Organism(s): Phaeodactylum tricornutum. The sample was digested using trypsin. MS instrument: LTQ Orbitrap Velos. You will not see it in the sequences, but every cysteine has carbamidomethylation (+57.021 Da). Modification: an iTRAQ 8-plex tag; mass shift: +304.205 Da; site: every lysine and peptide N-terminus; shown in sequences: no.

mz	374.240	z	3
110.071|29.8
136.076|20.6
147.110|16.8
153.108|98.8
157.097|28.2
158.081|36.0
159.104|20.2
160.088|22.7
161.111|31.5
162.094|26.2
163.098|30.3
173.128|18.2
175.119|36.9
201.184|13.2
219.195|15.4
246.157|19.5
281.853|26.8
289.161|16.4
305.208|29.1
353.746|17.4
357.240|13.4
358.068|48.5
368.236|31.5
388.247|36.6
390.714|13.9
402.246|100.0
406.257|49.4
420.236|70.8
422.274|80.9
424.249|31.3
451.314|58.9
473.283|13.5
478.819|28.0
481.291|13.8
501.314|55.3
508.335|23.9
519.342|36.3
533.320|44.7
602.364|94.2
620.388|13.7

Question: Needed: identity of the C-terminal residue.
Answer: R (arginine).

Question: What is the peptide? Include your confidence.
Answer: TITVINR
Probability correct: 99%

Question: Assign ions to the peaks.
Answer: 175.119 (y1) | 289.161 (y2) | 402.246 (y3) | 501.314 (y4) | 602.364 (y5) | 406.257 (b1) | 519.342 (b2) | 620.388 (b3) | 368.236 (prec-H2O+++)

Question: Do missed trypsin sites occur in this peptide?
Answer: Zero.

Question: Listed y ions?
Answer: y1, y2, y3, y4 and y5.

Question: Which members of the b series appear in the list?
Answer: b1, b2 and b3.

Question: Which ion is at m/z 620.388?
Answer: m/z 620.388 = b3; the first 3 residues (TIT), charge 1+.